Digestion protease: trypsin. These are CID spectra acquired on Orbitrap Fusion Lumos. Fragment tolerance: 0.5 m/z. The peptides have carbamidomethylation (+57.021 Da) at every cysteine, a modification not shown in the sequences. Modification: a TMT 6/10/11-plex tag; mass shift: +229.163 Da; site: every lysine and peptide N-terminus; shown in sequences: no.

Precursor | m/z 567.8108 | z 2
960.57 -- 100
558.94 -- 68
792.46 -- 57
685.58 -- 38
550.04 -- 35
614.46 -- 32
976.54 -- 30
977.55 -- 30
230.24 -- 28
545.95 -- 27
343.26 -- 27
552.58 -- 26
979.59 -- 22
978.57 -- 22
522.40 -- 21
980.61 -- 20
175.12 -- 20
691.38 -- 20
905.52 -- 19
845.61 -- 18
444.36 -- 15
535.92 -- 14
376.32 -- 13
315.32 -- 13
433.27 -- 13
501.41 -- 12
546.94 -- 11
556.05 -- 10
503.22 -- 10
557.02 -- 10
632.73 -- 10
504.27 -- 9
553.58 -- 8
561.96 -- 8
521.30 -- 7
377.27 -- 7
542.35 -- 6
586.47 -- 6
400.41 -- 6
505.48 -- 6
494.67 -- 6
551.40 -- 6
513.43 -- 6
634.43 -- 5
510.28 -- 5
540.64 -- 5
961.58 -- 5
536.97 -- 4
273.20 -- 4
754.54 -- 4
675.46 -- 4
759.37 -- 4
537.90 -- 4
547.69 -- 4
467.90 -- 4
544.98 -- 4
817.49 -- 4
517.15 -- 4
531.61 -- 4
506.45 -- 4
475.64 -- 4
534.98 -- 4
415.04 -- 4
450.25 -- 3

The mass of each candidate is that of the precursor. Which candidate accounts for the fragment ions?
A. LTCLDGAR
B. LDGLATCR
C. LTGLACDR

Answer: C, LTGLACDR. b and y ions matched: 7 for A, 4 for B and 13 for C.

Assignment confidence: 99%
Peak annotations: 175.12 (y1), 273.20 (y2-NH3), 315.32 (a1), 343.26 (b1), 433.27 (y3-NH3), 444.36 (b2), 450.25 (y3), 501.41 (b3), 503.22 (y4-H2O), 521.30 (y4), 558.94 (prec-H2O(2+)), 586.47 (a4), 614.46 (b4), 634.43 (y5), 685.58 (b5), 691.38 (y6), 792.46 (y7), 817.49 (a6), 845.61 (b6), 960.57 (b7), 961.58 (b7 iso1)